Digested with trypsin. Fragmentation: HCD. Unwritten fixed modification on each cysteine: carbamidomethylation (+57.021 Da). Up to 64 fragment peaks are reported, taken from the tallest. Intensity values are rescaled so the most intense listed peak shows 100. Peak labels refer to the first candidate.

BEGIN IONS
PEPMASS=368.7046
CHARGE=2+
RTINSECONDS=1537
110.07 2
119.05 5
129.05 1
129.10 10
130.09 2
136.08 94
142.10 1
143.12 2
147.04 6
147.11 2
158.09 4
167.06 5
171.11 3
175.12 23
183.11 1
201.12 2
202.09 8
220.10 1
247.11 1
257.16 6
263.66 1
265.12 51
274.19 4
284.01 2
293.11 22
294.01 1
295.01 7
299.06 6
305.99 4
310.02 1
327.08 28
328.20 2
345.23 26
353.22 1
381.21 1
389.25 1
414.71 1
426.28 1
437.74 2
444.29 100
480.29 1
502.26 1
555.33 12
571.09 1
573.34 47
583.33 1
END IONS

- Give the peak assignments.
  175.12: y1+ +R | 274.19: y2+ +V | 345.23: y3+ +A | 444.29: y4+ +V | 573.34: y5+ +E | 293.11: b2+ +YE | 158.09: y1-NH3+ | 257.16: y2-NH3+ | 328.20: y3-NH3+ | 426.28: y4-H2O+ | 555.33: y5-H2O+ | 265.12: a2+ | 143.12: VA-CO internal | 171.11: VA internal | 136.08: imm. Y

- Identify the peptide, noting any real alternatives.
  YEVAVR
P(correct): 0.99
Also possible: nothing close